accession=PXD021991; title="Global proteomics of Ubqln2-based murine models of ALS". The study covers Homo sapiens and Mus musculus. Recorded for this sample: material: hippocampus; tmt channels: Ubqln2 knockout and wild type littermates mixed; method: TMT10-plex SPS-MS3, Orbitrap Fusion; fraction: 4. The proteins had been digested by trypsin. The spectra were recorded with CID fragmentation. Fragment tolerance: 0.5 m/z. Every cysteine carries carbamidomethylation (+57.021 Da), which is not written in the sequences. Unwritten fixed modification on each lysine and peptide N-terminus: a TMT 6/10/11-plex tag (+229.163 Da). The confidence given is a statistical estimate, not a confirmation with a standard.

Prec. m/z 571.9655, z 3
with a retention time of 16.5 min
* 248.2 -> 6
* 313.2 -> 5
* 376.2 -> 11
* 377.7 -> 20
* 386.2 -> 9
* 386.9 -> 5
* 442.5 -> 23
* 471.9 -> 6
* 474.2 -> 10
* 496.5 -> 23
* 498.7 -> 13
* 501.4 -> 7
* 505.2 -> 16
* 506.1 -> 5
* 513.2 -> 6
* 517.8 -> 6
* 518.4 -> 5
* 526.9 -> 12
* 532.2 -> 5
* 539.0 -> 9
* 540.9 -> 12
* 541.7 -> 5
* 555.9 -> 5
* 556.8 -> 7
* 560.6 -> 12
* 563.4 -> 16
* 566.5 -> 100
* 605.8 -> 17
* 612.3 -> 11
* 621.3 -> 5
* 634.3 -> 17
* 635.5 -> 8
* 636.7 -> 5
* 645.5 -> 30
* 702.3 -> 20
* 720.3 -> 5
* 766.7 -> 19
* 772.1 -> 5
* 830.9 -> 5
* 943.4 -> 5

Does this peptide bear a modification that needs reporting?
No, there is none to report.

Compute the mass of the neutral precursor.
Computed: 1712.875 Da. Method: (m/z − 1.00728) × 3.

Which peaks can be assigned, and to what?
376.2 y1 +K | 505.2 y2 +E | 634.3 y3 +E | 386.2 y4 2+ +H | 471.9 y6 2+ +NG | 556.8 y8 2+ +GL | 474.2 b2 +ED | 943.4 b7 | 540.9 b8 2+ +H | 605.8 b9 2+ +E | 377.7 b5-H2O 2+ | 506.1 y2 13C | 635.5 y3 13C

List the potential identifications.
EDQGLNGHEEK (near certain, 99%)

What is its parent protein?
Polyadenylate-binding protein-interacting protein 2B (Paip2b, Q91W45, Mus musculus), residues 30 to 40.

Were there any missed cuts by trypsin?
The peptide contains none.

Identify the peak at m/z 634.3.
Peak at m/z 634.3, assigned y3: the last 3 residues (EEK), charge 1+.